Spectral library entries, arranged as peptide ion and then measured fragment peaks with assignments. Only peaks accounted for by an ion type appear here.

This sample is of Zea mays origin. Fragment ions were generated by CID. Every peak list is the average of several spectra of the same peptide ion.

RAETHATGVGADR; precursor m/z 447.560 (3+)
<pre>
(228.14,23) <b2>
(273.11,39) <y2-NH3>
(290.14,32) <y2>
(298.15,194) <b5^2>
(329.19,77) <a3>
(333.66,54) <b6^2>
(340.15,15) <b3-NH3>
(357.18,166) <b3>
(361.18,86) <y3>
(364.68,17) <y8-H2O^2>
(375.18,31) <b7-H2O^2>
(384.18,53) <b7^2>
(401.17,116) <y4-NH3>
(403.69,46) <b8-H2O^2>
(411.20,20) <int THAT>
(412.70,128) <b8^2>
(418.20,385) <y4>
(430.23,244) <a4>
(433.21,28) <y9-H2O^2>
(440.22,209) <b4-H2O>
(441.55,104) <parent-H2O^3>
(442.22,86) <y9^2>
(458.23,663) <b4>
(462.23,36) <b9^2>
(490.74,34) <b10^2>
(492.74,19) <y10^2>
(500.24,32) <y5-NH3>
(517.27,224) <y5>
(557.26,47) <y11^2>
(567.29,157) <a5>
(574.28,792) <y6>
(574.77,22) <b12-H2O^2>
(577.28,40) <b5-H2O>
(583.77,17) <b12^2>
(595.29,294) <b5>
(638.32,94) <a6>
(639.32,28) <a6+i>
(649.30,14) <b6-NH3>
(657.32,76) <y7-H2O>
(658.31,61) <y7-NH3>
(666.32,102) <b6>
(667.32,63) <b6+i>
(675.33,999) <y7>
(728.36,132) <y8-H2O>
(746.37,580) <y8>
(883.42,20) <y9>
</pre>
Match confidence: very high

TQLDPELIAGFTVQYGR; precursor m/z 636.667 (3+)
<pre>
(230.11,98) <b2>
(340.18,106) <int PEL>
(343.19,76) <b3>
(395.20,162) <y3>
(458.22,263) <b4>
(523.25,470) <y4>
(555.27,105) <b5>
(622.32,483) <y5>
(666.30,101) <b6-H2O>
(684.31,621) <b6>
(723.37,703) <y6>
(769.40,128) <a7>
(779.38,155) <b7-H2O>
(797.39,927) <b7>
(870.44,339) <y7>
(910.47,230) <b8>
(927.45,999) <y8>
(980.48,88) <y9-H2O>
(998.49,725) <y9>
(1038.53,86) <b10>
(1111.58,82) <y10>
(1112.58,84) <y10+i>
</pre>
Match confidence: very high

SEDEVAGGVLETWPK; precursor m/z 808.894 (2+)
<pre>
(244.16,91) <y2>
(332.10,276) <b3>
(344.14,123) <int DEV>
(415.18,57) <int DEVA>
(430.24,138) <y3>
(433.15,164) <a4>
(443.14,150) <b4-H2O>
(461.14,629) <b4>
(531.29,137) <y4>
(532.22,218) <a5>
(542.19,95) <b5-H2O>
(560.21,362) <b5>
(603.26,60) <a6>
(613.24,74) <b6-H2O>
(631.25,140) <b6>
(660.33,209) <y5>
(688.27,78) <b7>
(745.30,73) <b8>
(773.41,149) <y6>
(844.36,74) <b9>
(929.50,204) <y8>
(986.52,830) <y9>
(1057.55,999) <y10>
(1156.63,228) <y11>
(1157.61,130) <y11+i>
</pre>
Match confidence: very high

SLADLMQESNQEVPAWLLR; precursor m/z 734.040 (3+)
<pre>
(378.23,99) <y6^2>
(387.18,60) <b4>
(472.27,62) <a5>
(500.26,103) <b5>
(587.36,87) <y4>
(613.29,48) <b6-H2O>
(631.30,99) <b6>
(658.39,62) <y5>
(755.45,999) <y6>
(759.36,68) <b7>
(854.51,133) <y7>
(888.40,49) <b8>
(983.55,87) <y8>
</pre>
Match confidence: very high